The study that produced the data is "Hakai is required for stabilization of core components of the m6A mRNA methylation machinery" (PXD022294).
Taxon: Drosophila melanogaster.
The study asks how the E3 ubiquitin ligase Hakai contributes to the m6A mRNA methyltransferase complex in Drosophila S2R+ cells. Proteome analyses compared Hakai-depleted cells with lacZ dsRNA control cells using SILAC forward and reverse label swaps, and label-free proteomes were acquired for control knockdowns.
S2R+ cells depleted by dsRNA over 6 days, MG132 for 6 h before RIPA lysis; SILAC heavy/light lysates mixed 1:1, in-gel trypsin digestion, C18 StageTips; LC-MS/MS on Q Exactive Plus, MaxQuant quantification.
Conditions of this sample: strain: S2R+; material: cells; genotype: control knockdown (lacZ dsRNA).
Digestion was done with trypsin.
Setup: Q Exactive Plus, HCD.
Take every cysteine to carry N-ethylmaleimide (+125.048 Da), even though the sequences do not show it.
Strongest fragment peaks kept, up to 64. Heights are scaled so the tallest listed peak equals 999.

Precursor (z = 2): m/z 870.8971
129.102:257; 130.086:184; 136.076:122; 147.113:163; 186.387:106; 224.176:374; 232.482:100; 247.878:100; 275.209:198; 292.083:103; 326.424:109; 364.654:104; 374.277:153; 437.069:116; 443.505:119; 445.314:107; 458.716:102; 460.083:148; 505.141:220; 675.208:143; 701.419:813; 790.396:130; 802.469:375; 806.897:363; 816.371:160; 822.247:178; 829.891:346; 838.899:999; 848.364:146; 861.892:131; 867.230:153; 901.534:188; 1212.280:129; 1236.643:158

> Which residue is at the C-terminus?
Lysine, symbol K.

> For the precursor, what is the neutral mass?
Take the m/z, subtract 1.00728, multiply what remains by 2, and you get 1739.780 Da.

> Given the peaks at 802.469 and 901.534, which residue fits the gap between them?
A gap of 99.065 fits valine (V), residue mass 99.068.

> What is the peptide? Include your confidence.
{"CEM(+15.99)STM(+15.99)VTPTEVKK": "99%"}

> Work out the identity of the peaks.
129.102 y1-H2O; 130.086 y1-NH3; 147.113 y1; 275.209 y2; 374.277 y3; 505.141 b3; 675.208 b5-H2O; 701.419 y6; 802.469 y7; 822.247 b6-H2O; 838.899 precursor-CH4SO++; 861.892 precursor-H2O++; 901.534 y8; 1236.643 y11

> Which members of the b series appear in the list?
b3.